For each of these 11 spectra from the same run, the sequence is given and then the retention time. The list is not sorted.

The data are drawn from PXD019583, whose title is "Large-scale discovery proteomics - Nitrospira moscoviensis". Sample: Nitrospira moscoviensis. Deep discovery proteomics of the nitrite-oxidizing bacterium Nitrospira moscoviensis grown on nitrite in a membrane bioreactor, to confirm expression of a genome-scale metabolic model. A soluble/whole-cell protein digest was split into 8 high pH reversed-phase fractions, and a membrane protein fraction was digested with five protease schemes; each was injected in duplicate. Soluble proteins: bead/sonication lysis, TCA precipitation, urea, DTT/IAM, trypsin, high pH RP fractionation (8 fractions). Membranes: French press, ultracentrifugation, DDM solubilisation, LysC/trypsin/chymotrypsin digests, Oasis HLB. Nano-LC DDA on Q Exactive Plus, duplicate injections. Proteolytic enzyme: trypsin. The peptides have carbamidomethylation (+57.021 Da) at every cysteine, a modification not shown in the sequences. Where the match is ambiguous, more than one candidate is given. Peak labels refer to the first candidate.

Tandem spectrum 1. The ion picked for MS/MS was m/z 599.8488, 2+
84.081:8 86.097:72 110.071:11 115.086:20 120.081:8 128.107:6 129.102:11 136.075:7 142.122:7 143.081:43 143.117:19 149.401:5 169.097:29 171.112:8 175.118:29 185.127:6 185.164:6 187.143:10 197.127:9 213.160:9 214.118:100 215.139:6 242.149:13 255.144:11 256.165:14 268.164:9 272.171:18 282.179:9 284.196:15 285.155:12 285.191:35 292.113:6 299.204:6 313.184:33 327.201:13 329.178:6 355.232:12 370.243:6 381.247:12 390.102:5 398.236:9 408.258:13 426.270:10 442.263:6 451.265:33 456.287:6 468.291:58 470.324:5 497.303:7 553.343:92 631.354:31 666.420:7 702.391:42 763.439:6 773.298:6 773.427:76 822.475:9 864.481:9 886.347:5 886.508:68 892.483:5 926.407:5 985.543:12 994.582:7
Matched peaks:
ion	m/z
y1 +R	175.118
y4 +PPV	468.291
y5 +Y	631.354
y6 +A	702.391
y7 +A	773.427
y8 +L	886.508
b2 +AA	143.081
b3 +A	214.118
b4 +V	313.184
b5 +L	426.270
b6 +A	497.303
y4-NH3	451.265
b5-H2O	408.258
a2	115.086
a4	285.191
int AV-CO	143.117
int AV	171.112
int LA	185.127
int VL-CO	185.164
int PV	197.127
int VL	213.160
int AAV	242.149
int LAA	256.165
int AVL	284.196
int AAVL	355.232
immonium L/I	86.097
immonium Y	136.075
Best hit: AAAVLAAYPPVR, 98%
Elution time: 47.0 minutes

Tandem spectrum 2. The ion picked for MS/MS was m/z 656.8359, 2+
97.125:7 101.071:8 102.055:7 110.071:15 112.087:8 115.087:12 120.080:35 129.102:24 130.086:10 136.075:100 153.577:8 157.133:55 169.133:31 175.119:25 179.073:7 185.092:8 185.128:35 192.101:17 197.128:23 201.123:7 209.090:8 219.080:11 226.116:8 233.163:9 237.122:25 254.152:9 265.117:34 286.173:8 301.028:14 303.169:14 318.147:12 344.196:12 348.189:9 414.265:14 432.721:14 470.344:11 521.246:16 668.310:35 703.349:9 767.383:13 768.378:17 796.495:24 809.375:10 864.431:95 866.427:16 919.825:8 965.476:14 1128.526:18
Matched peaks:
ion	m/z
y1 +R	175.119
y4 +VCS	521.246
y5 +F	668.310
y6 +V	767.383
y7 +P	864.431
y7²⁺	432.721
y8 +T	965.476
y9 +Y	1128.526
b2 +AL	185.128
b3 +Y	348.189
a2	157.133
int PV-CO	169.133
int PV	197.128
int YT-CO	237.122
int YT	265.117
int PVF	344.196
immonium R-NH3	112.087
immonium F	120.080
immonium Y	136.075
Best hit: ALYTPVFVCSR, 99%
Elution time: 61.6 minutes

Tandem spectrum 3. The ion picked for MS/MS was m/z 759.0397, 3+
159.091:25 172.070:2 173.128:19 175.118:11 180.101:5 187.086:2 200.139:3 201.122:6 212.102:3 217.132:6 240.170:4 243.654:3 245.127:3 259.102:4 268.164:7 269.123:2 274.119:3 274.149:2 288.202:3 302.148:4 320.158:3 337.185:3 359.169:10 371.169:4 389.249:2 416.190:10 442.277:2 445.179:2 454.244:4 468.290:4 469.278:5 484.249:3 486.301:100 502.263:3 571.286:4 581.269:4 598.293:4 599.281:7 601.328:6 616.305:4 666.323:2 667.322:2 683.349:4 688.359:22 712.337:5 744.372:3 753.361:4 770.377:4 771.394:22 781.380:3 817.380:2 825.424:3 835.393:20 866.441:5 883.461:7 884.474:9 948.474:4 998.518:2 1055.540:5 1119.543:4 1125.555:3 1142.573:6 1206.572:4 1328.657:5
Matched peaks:
ion	m/z
y1 +R	175.118
y2 +L	288.202
y3 +T	389.249
y4 +P	486.301
y4²⁺	243.654
y5 +D	601.328
y6 +S	688.359
y7 +M[Oxidation]	835.393
y8 +I	948.474
y10 +GN	1119.543
y11 +S	1206.572
b2 +SL	201.122
b5 +GPF	502.263
b6 +N	616.305
b8 +PG	770.377
b9 +I	883.461
y4-H2O	468.290
y4-NH3	469.278
y7-CH4SO	771.394
y7-H2O	817.380
y8-CH4SO	884.474
y9-CH4SO	998.518
y10-CH4SO	1055.540
y11-CH4SO	1142.573
y12-CH4SO	1328.657
y13-H2O²⁺	744.372
b4-H2O	337.185
b5-H2O	484.249
b6-H2O	598.293
b6-NH3	599.281
b9-NH3	866.441
a2	173.128
int GN	172.070
int NP	212.102
int PF-CO	217.132
int PF	245.127
int SGN	259.102
int LGP	268.164
int NPG	269.123
int WS	274.119
int GPF	302.148
int PFN	359.169
int GPFN	416.190
int WSGN	445.179
int PGIW	454.244
immonium W	159.091
Best hit: SLGPFNPGIWSGNIM[Oxidation]SDPTLR, 99%
Elution time: 93.5 minutes

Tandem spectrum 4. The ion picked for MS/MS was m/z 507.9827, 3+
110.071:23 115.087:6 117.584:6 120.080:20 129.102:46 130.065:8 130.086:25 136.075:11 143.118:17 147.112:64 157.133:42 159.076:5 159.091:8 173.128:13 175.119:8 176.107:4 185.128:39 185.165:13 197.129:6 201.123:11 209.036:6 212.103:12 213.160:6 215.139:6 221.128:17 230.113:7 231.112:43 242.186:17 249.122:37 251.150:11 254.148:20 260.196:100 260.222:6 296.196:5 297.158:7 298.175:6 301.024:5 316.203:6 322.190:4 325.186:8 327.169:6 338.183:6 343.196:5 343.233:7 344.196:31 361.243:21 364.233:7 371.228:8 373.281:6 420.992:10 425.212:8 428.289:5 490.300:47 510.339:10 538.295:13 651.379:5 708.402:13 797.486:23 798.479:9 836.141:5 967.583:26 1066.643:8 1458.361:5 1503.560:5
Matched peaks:
ion	m/z
y1 +K	147.112
y2 +L	260.196
y3 +L	373.281
y4 +H	510.339
y7 +SSI	797.486
y9 +GI	967.583
b2 +LA	185.128
b4 +AS	343.196
y1-H2O	129.102
y1-NH3	130.086
y2-H2O	242.186
b4-H2O	325.186
a2	157.133
int AAS-H2O	212.103
int AAS	230.113
int SIH	338.183
int IHL	364.233
int ASLV	371.228
int SSIH	425.212
immonium H	110.071
Best hit: LAASLVGISSIHLLK, 99%
Elution time: 74.4 minutes

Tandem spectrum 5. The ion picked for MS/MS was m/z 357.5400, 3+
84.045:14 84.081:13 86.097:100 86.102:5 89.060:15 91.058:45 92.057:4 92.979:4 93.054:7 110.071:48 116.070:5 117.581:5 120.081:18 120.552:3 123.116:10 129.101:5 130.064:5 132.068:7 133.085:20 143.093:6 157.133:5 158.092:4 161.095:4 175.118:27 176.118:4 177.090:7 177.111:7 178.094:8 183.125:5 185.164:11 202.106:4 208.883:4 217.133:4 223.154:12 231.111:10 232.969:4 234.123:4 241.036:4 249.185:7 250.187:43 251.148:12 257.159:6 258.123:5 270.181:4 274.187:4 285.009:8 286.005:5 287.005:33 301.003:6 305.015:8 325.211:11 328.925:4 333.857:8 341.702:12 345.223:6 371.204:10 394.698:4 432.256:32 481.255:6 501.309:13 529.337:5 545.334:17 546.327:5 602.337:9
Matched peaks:
ion	m/z
y1 +R	175.118
y2 +V	274.187
y3 +A	345.223
y4 +S	432.256
y5 +I	545.334
y6²⁺ +H	341.702
y1-NH3	158.092
y2-NH3	257.159
b2-H2O	258.123
b3-H2O	371.204
immonium Q-NH3	84.045
immonium L/I	86.097
immonium H	110.071
immonium F	120.081
Best hit: QFLHISAVR, 99%
Elution time: 38.4 minutes

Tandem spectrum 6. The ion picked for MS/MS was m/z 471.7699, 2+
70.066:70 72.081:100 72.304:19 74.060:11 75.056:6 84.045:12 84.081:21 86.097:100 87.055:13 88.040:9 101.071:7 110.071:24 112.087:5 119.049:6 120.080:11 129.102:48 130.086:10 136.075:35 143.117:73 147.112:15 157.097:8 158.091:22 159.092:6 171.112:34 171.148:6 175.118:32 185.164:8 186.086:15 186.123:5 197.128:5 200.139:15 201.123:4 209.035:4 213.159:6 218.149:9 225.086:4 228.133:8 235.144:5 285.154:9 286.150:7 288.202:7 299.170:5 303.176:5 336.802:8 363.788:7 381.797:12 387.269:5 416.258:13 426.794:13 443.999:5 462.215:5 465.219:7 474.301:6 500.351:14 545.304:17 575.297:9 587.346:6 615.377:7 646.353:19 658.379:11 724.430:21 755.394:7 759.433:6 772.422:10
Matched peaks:
ion	m/z
y1 +R	175.118
y2 +Q	303.176
y3 +I	416.258
y4 +E	545.304
y5 +L	658.379
y6 +N	772.422
b2 +GI	171.112
b3 +N	285.154
y1-NH3	158.091
y2-NH3	286.150
y6-NH3	755.394
a2	143.117
immonium E-H2O	84.045
immonium L/I	86.097
immonium N	87.055
immonium Q	101.071
immonium R-NH3	112.087
Best hit: GINLEIQR, 99%
Elution time: 39.8 minutes

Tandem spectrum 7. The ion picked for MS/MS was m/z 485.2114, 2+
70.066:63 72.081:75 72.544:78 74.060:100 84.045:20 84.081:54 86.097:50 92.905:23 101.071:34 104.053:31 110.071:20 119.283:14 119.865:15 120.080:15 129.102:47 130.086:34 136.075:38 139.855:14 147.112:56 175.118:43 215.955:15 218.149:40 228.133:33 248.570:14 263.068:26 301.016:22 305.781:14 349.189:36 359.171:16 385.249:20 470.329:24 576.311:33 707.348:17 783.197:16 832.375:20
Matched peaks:
ion	m/z
y1 +K	147.112
y2 +A	218.149
y3 +M	349.189
y5 +VQ	576.311
y6 +M	707.348
b2 +M[Oxidation]D	263.068
y1-H2O	129.102
y1-NH3	130.086
int MVQ	359.171
immonium V	72.081
immonium Q-NH3	84.045
immonium K-NH3	84.081
immonium Q	101.071
immonium M	104.053
Best hit: M[Oxidation]DMVQMAK, 99%
Elution time: 23.3 minutes

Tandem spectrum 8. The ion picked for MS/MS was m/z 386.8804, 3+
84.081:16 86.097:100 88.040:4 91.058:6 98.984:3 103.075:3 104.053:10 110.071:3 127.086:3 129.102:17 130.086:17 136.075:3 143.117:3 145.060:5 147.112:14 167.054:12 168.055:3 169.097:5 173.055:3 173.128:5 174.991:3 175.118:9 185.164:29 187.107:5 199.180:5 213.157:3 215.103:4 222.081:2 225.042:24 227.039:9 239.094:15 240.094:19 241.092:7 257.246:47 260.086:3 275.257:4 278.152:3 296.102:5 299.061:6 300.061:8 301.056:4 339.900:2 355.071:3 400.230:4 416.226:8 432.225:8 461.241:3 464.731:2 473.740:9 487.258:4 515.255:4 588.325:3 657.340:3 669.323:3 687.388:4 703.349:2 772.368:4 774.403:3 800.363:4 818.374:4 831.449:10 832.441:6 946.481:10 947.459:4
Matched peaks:
ion	m/z
y1 +K	147.112
y2 +M	278.152
y4 +PG	432.225
y5 +R	588.325
y6 +V	687.388
y8 +GS	831.449
y8²⁺	416.226
y9 +D	946.481
y9²⁺	473.740
b2 +IV	213.157
y1-H2O	129.102
y1-NH3	130.086
y9-H2O²⁺	464.731
a2	185.164
int GS	145.060
int SV-H2O	169.097
int DG	173.055
int SV	187.107
int VD	215.103
int DGS	260.086
int GSVR	400.230
immonium K-NH3	84.081
immonium L/I	86.097
immonium D	88.040
immonium M	104.053
Best hit: IVDGSVRPGMK, 99%
Elution time: 19.6 minutes

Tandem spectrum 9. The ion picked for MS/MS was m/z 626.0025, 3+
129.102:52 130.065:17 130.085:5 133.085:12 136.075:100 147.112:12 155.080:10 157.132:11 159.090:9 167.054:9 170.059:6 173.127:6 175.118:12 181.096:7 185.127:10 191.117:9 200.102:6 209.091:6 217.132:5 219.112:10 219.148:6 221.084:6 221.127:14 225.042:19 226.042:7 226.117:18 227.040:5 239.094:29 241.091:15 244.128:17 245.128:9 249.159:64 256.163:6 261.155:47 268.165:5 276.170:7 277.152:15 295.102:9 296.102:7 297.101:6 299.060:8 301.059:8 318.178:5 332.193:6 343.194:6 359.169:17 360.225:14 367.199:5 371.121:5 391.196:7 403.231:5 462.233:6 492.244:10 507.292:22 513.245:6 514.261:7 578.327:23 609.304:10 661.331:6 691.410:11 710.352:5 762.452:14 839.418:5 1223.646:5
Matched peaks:
ion	m/z
y1 +K	147.112
y2 +N	261.155
y3 +V	360.225
y4 +F	507.292
y5 +A	578.327
y6 +L	691.410
y7 +A	762.452
y11	1223.646
b2 +LY	277.152
y1-H2O	129.102
y1-NH3	130.085
y2-NH3	244.128
y3-NH3	343.194
b5-H2O²⁺	318.178
a2	249.159
int AL-CO	157.132
int AL	185.127
int FA-CO	191.117
int AQ	200.102
int FA	219.112
int ALA	256.163
int FK	276.170
int LAF	332.193
int FKD	391.196
int ALAF	403.231
int KDFA	462.233
int TFKD	492.244
immonium Y	136.075
Best hit: LYTFKDFAQALAFVNK, 99%
Elution time: 100.9 minutes

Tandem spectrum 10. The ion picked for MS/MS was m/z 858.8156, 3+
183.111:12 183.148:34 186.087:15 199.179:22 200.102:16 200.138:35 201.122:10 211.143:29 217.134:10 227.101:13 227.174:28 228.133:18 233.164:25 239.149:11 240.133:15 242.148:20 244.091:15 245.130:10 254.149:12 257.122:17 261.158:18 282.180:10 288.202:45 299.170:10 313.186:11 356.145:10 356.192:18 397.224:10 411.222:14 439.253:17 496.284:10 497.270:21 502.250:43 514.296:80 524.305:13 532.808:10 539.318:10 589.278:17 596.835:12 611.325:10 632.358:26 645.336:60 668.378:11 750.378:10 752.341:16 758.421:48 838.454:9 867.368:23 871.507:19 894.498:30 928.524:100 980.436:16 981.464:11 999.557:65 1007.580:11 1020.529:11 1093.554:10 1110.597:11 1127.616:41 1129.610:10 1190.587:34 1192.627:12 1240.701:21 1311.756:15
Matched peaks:
ion	m/z
y2 +LR	288.202
y4 +PE	514.296
y5 +M	645.336
y6 +L	758.421
y7 +L	871.507
y8 +G	928.524
y9 +A	999.557
y10 +Q	1127.616
y11 +L	1240.701
y12 +A	1311.756
b2 +NL	228.133
b3 +Q	356.192
b8	894.498
b9 +I	1007.580
b10²⁺ +G	532.808
b11²⁺ +Q	596.835
b12²⁺ +A	632.358
y4-H2O	496.284
y4-NH3	497.270
y10-NH3	1110.597
a2	200.138
int PL-CO	183.148
int GQ	186.087
int LL-CO	199.179
int QA	200.102
int PL	211.143
int LM-CO	217.134
int PE	227.101
int LL	227.174
int LQ	242.148
int LM	245.130
int GQA	257.122
int PLA	282.180
int IGQ	299.170
int ALQ	313.186
int PLAE	411.222
int PLAEI	524.305
Best hit: NLQKPLAEIGQAALQAGLLMPELR, 99%
Elution time: 101.9 minutes

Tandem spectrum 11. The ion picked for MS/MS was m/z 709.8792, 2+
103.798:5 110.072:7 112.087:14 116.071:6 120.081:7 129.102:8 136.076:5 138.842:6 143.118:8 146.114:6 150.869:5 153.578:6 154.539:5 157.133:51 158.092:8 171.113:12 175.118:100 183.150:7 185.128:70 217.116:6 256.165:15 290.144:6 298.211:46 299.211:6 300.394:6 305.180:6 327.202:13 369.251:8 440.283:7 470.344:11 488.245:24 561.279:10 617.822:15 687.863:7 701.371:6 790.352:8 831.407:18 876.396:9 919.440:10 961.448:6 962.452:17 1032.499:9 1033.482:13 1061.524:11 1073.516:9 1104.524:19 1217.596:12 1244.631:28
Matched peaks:
ion	m/z
y1 +R	175.118
y2 +D	290.144
y4 +PT	488.245
y10²⁺	561.279
y11²⁺ +L	617.822
b2 +AI	185.128
b3 +L	298.211
b4 +A	369.251
b5 +A	440.283
b12	1244.631
y1-NH3	158.092
y7-NH3	831.407
y8-NH3	962.452
y9-H2O	1032.499
y9-NH3	1033.482
y10-NH3	1104.524
y11-NH3	1217.596
a2	157.133
precursor-NH3²⁺	701.371
int LAA	256.165
immonium R-NH3	112.087
immonium F	120.081
Best hit: AILAAMGFRPTDR, 99%
Elution time: 54.1 minutes